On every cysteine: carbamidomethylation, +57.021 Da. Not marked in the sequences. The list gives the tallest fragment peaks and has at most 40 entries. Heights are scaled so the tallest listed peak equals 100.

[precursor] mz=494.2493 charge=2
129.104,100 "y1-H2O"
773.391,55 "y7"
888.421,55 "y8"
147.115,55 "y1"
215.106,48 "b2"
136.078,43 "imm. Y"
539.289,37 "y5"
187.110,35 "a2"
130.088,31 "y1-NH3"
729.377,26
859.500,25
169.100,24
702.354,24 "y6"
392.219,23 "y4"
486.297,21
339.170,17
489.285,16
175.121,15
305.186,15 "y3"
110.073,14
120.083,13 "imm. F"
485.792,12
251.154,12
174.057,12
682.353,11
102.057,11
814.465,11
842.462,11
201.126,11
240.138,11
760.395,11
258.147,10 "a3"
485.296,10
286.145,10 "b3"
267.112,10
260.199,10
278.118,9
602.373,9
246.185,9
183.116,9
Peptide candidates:
1) VDAYFSGTK, secure, 99%
Modifications: none
Bonds covered: 7 of 8
Measured neutral mass: 986.484 Da

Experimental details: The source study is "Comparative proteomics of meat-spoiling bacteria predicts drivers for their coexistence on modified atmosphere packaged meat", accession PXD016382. Recorded for this sample: material: bacterial cells; medium: meat simulation medium; time: exponential growth phase. Digestion of the proteins employed trypsin. Recorded with HCD fragmentation (instrument: Q Exactive HF-X).